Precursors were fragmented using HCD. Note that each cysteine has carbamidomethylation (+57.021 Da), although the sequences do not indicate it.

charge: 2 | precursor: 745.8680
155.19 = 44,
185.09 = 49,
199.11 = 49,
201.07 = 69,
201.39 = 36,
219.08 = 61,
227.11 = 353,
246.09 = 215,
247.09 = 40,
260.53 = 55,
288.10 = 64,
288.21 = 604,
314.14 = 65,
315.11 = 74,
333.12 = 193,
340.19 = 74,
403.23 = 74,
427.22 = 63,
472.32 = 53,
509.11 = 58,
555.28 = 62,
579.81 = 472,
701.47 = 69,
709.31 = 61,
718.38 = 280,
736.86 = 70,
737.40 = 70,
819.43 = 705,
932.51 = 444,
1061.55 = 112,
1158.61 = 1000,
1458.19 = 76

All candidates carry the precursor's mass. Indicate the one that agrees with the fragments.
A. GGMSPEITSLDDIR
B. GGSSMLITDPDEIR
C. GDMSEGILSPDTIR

A.

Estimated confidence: 99%
Labelled peaks:
* 185.09 = internal SP
* 199.11 = internal PE-CO
* 201.07 = internal MS-H2O
* 219.08 = internal MS
* 227.11 = internal PE
* 246.09 = b3
* 288.21 = y2
* 314.14 = internal SPE
* 315.11 = b4-H2O
* 333.12 = b4
* 340.19 = internal PEI
* 403.23 = y3
* 427.22 = internal SPEI
* 579.81 = y10++
* 718.38 = y6
* 736.86 = p-H2O++
* 819.43 = y7
* 932.51 = y8
* 1061.55 = y9
* 1158.61 = y10